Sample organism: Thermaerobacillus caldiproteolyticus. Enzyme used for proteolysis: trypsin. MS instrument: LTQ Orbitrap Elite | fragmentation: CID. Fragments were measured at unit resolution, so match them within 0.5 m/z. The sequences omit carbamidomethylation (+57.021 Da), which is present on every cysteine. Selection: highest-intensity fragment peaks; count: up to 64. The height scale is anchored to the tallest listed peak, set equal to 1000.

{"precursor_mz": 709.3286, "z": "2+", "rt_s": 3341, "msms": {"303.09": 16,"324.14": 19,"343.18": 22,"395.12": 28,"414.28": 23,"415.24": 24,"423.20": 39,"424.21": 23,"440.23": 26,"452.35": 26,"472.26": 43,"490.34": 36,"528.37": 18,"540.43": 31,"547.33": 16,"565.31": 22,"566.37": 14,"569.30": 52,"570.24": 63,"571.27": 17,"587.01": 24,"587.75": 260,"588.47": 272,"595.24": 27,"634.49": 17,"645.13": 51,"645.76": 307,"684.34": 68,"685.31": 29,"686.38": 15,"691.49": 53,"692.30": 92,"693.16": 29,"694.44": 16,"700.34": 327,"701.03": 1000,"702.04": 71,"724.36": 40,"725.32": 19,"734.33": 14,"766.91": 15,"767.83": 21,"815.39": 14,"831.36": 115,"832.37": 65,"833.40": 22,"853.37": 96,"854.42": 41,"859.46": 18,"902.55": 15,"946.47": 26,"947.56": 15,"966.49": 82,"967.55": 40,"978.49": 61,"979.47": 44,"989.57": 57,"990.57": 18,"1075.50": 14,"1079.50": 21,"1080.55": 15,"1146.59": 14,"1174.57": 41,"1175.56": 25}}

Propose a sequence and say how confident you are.
QDPVFFDEHQR (confident)

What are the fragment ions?
b5-NH3	570.24
b5-NH3 M+1	571.27
y9 2+	587.75
y10 2+	645.76
y5	684.34
y5 M+1	685.31
precursor-H2O 2+	700.34
y6	831.36
y9	1174.57
y9 M+1	1175.56

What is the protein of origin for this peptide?
Glyoxylase-like metal-dependent hydrolase (Beta-lactamase superfamily II) (HNR31_000099, A0A7V9Z3F3), residues 97 to 107.

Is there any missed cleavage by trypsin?
Missed sites: 0.

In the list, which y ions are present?
y5, y6, y9 and y10.